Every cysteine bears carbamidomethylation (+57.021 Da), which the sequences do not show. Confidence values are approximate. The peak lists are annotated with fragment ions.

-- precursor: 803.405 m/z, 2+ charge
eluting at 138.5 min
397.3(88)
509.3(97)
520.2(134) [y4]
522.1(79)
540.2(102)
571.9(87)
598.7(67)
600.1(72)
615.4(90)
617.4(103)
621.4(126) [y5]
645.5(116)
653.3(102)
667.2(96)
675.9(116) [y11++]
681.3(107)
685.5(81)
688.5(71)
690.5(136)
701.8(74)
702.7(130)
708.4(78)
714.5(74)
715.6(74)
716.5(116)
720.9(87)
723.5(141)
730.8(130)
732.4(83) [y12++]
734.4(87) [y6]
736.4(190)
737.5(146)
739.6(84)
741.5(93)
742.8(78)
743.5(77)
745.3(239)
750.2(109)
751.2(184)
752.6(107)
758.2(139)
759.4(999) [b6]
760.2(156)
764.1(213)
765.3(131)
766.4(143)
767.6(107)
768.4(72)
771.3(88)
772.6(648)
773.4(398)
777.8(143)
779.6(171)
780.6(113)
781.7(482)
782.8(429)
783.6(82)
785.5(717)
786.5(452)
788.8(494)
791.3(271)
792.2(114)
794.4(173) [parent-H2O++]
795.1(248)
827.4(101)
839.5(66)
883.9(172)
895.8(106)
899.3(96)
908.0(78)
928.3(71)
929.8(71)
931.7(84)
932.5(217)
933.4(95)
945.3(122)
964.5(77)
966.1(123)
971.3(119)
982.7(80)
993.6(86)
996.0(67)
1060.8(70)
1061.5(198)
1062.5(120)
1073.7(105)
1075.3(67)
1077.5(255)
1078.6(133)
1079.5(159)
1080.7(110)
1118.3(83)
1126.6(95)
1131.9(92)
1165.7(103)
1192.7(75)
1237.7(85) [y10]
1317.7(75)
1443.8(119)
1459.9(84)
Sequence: [+43.0058]-VIIETCLLTDEEK
Conf.: 0.40
Precursor neutral mass: 1604.795 Da

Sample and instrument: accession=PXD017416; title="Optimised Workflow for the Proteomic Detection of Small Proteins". The sample was taken from Bacillus subtilis subsp. subtilis str. 168. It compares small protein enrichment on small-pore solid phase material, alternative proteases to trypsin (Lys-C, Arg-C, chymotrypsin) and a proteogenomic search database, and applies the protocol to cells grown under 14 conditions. Sample conditions: strain: 168 trp+; material: cells; extract: Lys-C digest; method: LTQ Orbitrap Elite, CID. Protease used: trypsin. MS2 fragmentation method: CID. Fragment m/z values are accurate only to about 0.5.